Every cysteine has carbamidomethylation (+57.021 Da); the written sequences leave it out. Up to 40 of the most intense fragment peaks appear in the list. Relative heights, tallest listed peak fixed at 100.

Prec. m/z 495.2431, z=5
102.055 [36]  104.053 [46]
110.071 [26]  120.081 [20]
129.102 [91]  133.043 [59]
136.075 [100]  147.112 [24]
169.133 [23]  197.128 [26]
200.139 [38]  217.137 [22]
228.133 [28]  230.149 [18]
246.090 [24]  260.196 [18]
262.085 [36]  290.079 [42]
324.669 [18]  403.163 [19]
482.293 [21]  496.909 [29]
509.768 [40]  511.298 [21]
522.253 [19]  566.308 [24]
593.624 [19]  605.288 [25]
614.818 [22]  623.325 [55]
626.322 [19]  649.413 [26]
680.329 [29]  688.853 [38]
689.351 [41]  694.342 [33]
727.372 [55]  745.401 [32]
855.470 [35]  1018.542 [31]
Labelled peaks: 147.112 [y1], 260.196 [y2], 511.298 [y4], 626.322 [y5], 727.372 [y6], 855.470 [y7], 1018.542 [y8], 509.768 [y8++], 566.308 [y9++], 623.325 [y10++], 688.853 [y11++], 745.401 [y12++], 593.624 [y14+++], 230.149 [b2], 522.253 [b4], 694.342 [b6], 129.102 [y1-H2O], 614.818 [y10-NH3++], 680.329 [y11-NH3++], 605.288 [b5-H2O], 200.139 [int NI-CO], 228.133 [int NI], 246.090 [int MN], 262.085 [int CE-CO], 290.079 [int CE], 403.163 [int CEL], 102.055 [immonium E], 104.053 [immonium M], 110.071 [immonium H], 133.043 [immonium C(cam)], 136.075 [immonium Y], 689.351 [y11++ isotope]
Peptide matches: {"TKEYTACELMNIYKTDNHLK": 0.99}
Monoisotopic mass: 2471.1825 Da; Precursor error: -1.4 ppm; Matched intensity: 86%; Source protein: Phenylalanine--tRNA ligase beta subunit (FARSB, Q9NSD9); Position in protein: 189-208; Observed mass: 2471.179 Da; Residues the ladder does not order: T1-K2, E3-Y4, T5-A6, C7-E8, N17-H18

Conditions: The sample originates from Homo sapiens. Recorded for this sample: extract: whole proteome; method: triplex SILAC (light/medium/heavy), basic reversed-phase fractionation, Q Exactive; silac mix: light lenalidomide 1 uM, medium lenalidomide 10 uM, heavy DMSO; fraction: 10. Proteolysis was carried out with trypsin. MS2 fragmentation method: HCD.